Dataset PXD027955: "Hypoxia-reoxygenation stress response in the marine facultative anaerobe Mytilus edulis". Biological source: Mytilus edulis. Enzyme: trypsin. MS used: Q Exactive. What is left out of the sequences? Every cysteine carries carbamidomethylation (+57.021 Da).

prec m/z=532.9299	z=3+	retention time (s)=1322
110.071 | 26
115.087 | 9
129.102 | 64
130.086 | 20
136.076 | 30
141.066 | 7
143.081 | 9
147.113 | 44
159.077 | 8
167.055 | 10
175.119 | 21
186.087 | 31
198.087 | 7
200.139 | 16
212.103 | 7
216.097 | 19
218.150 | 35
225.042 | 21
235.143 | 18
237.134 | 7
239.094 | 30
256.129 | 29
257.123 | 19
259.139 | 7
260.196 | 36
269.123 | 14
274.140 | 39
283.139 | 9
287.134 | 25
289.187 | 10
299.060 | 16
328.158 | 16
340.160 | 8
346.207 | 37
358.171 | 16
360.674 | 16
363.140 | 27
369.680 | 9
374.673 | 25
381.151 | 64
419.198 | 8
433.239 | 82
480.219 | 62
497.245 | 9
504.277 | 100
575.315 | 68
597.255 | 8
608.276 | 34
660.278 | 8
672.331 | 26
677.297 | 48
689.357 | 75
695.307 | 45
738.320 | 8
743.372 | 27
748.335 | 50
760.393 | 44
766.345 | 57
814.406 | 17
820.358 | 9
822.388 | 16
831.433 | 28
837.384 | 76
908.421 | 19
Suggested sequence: NEHVQSAAANAASGAAK (confidence 99%)
Modified residues: none | Monoisotopic mass: 1595.7652 Da | Precursor mass error: +1.7 ppm | Matched intensity: 80% | Bonds covered: 14 of 16
Fragment assignments: 110.07 H immonium, 115.09 internal AA-CO, 129.10 y1-H2O+, 130.09 y1-NH3+, 141.07 internal SA-H2O, 143.08 internal AA, 147.11 y1+, 159.08 internal SA, 186.09 internal AN, 200.14 y2-H2O+, 216.10 a2+, 218.15 y2+, 237.13 internal HV, 257.12 internal AAN, 269.12 internal QSA-H2O, 287.13 internal QSA, 289.19 y3+, 328.16 internal AAAN, 346.21 y4+, 358.17 internal QSAA, 363.14 b3-H2O+, 374.67 b7-H2O++, 381.15 b3+, 419.20 b8++, 433.24 y5+, 480.22 b4+, 504.28 y6+, 575.32 y7+, 608.28 b5+, 672.33 y8-NH3+, 677.30 b6-H2O+, 689.36 y8+, 695.31 b6+, 743.37 y9-NH3+, 748.34 b7-H2O+, 760.39 y9+, 766.35 b7+, 814.41 y10-NH3+, 820.36 b8-NH3+, 831.43 y10+, 837.38 b8+, 908.42 b9+